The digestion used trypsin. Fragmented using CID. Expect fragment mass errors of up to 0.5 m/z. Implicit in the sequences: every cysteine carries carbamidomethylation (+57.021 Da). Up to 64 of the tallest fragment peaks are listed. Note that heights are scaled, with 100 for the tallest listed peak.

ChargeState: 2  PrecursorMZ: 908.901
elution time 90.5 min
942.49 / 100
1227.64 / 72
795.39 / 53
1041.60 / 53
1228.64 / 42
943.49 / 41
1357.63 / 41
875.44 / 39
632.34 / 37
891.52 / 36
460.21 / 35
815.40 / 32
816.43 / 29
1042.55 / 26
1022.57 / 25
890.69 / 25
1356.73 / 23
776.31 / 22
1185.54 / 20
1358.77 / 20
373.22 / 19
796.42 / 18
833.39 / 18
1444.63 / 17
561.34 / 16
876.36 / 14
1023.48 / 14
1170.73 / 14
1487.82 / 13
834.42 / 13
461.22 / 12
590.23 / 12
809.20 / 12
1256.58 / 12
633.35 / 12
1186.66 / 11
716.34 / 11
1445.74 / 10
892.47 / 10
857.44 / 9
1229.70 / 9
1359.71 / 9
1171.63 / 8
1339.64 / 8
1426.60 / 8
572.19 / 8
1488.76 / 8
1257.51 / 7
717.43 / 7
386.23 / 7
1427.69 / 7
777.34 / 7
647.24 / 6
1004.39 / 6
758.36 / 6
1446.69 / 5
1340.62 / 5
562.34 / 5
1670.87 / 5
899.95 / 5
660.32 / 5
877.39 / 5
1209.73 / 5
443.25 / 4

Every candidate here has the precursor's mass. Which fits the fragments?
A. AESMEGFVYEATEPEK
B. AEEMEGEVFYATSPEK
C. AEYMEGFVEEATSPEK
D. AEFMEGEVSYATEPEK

Answer: B

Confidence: 99%
Fragment annotation: 373.22 [y3]; 460.21 [y4]; 461.22 [b4]; 561.34 [y5]; 572.19 [b5-H2O]; 590.23 [b5]; 632.34 [y6]; 633.35 [y6 M+1]; 647.24 [b6]; 758.36 [b7-H2O]; 776.31 [b7]; 795.39 [y7]; 796.42 [y7 M+1]; 809.20 [y14²⁺]; 857.44 [b8-H2O]; 875.44 [b8]; 876.36 [b8 M+1]; 899.95 [precursor-H2O²⁺]; 942.49 [y8]; 943.49 [y8 M+1]; 1004.39 [b9-H2O]; 1022.57 [b9]; 1023.48 [b9 M+1]; 1041.60 [y9]; 1042.55 [y9 M+1]; 1170.73 [y10]; 1171.63 [y10 M+1]; 1185.54 [b10]; 1186.66 [b10 M+1]; 1209.73 [y11-H2O]; 1227.64 [y11]; 1228.64 [y11 M+1]; 1256.58 [b11]; 1257.51 [b11 M+1]; 1339.64 [b12-H2O or y12-NH3]; 1356.73 [y12]; 1357.63 [b12]; 1358.77 [b12 M+1]; 1426.60 [b13-H2O]; 1427.69 [b13-H2O M+1]; 1444.63 [b13]; 1445.74 [b13 M+1]; 1487.82 [y13]; 1488.76 [y13 M+1]; 1670.87 [b15]